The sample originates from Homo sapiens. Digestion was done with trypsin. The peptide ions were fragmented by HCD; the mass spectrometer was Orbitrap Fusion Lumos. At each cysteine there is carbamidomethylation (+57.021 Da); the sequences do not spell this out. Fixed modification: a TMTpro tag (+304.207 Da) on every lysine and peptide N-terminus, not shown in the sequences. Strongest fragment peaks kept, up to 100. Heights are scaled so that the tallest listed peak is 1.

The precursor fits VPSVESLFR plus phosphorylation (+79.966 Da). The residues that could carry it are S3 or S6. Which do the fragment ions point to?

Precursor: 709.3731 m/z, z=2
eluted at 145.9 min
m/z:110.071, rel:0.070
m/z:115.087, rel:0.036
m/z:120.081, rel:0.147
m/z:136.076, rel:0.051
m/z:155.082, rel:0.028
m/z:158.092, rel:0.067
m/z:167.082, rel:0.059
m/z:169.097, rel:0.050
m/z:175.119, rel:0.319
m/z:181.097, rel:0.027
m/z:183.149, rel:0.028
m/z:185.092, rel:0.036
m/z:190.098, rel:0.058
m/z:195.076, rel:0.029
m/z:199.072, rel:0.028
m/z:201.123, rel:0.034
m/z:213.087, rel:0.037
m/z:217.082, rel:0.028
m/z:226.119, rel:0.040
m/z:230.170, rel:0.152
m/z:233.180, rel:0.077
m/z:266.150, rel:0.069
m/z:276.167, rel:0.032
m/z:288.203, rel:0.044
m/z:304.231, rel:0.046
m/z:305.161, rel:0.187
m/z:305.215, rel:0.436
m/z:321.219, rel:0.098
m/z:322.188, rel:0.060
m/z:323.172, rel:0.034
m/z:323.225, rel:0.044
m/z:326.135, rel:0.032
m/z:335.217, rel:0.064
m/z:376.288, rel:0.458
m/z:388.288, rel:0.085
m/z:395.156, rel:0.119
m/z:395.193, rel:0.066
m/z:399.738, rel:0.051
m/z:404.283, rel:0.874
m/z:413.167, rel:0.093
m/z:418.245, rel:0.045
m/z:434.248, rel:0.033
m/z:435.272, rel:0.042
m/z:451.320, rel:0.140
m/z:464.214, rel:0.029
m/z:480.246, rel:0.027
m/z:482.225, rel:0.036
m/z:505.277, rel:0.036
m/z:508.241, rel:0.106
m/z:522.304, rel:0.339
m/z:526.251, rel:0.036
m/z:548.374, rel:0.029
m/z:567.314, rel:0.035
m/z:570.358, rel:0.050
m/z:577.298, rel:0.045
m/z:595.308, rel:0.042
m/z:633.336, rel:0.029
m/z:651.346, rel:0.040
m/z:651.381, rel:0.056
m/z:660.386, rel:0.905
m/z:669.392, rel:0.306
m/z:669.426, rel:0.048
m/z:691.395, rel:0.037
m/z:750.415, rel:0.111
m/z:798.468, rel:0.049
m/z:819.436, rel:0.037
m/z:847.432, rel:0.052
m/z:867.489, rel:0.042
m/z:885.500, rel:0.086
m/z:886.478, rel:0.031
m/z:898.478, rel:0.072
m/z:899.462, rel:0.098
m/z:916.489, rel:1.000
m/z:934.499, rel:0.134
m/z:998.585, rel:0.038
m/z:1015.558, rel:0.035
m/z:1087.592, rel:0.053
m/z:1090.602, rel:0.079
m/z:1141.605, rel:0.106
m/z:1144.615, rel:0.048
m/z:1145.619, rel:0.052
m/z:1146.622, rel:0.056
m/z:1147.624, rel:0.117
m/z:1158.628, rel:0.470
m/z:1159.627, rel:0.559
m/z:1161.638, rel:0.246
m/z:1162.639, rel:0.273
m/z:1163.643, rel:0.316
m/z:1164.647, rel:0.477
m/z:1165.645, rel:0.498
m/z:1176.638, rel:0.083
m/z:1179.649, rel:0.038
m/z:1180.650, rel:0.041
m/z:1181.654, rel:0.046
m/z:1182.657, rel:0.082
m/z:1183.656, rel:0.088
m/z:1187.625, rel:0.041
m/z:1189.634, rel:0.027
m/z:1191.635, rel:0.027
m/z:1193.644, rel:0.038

The ions y4 at 522.304, y5 at 651.346 and y6 at 750.415 fit S3 and not S6. With the modification at S3, the peptide reads VPS[Phospho]VESLFR.

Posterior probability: 0.99
Annotation: 120.081 -> imm F, 158.092 -> y1-NH3, 175.119 -> y1, 305.161 -> y2-NH3, 305.215 -> tag ion, 322.188 -> y2, 376.288 -> a1, 404.283 -> b1, 418.245 -> y3-NH3, 435.272 -> y3, 505.277 -> y4-NH3, 522.304 -> y4, 570.358 -> b3-H3PO4, 633.336 -> y5-H2O, 651.346 -> y5, 660.386 -> prec-H3PO4(2+), 669.426 -> b4-H3PO4, 750.415 -> y6, 798.468 -> b5-H3PO4, 819.436 -> y7-H3PO4, 885.500 -> b6-H3PO4, 916.489 -> y8-H3PO4, 998.585 -> b7-H3PO4